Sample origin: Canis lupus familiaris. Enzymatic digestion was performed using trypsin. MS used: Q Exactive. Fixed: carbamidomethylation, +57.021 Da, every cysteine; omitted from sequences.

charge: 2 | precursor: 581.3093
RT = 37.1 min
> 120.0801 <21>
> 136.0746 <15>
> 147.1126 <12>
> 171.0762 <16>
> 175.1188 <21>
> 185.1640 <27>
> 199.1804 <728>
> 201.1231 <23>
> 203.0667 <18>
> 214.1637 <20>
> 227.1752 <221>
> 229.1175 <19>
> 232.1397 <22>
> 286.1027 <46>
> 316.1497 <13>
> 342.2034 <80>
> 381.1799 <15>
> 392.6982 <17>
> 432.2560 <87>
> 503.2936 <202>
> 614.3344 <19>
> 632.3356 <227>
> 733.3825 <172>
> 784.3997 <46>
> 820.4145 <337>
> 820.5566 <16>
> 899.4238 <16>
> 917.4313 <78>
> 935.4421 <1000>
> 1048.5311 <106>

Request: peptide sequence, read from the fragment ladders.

Neutral precursor mass: 1160.604 Da, from m/z 581.3093 at charge 2+.

Starting from water plus a proton (19.018), the y series reads from the C-terminus:
y1 175.1188: +156.1010 = R
y2 232.1397: +57.0209 = G
y4 432.2560: +200.1163 = a gap, perhaps L/I + S, or T + V
y5 503.2936: +71.0376 = A
y6 632.3356: +129.0420 = E
y7 733.3825: +101.0469 = T
y8 820.4145: +87.0320 = S
y9 935.4421: +115.0276 = D
y10 1048.5311: +113.0890 = L/I
Subtracting the last y ion from MH+: 113.08 = L/I

b fragments, read from the N-terminus, starting with one proton (1.007):
b2 227.1752: +226.1679 = a mass that would fit L/I + L/I
b3 342.2034: +115.0282 = D

Putting the steps together: LLDSTEA(200.1163 Da)GR. This is not a full sequence. Each L may be isoleucine.

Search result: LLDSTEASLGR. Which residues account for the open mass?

- SL: calculated 200.116, observed 200.1163
The peptide's calculated mass is 1160.604 Da.

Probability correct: 0.99
Fragment annotation: 175.1188 y1 | 232.1397 y2 | 432.2560 y4 | 503.2936 y5 | 632.3356 y6 | 733.3825 y7 | 820.4145 y8 | 935.4421 y9 | 1048.5311 y10 | 227.1752 b2 | 342.2034 b3 | 917.4313 y9-18 | 199.1804 a2 | 201.1231 internal-SL | 203.0667 internal-DS | 229.1175 internal-LD | 316.1497 internal-LDS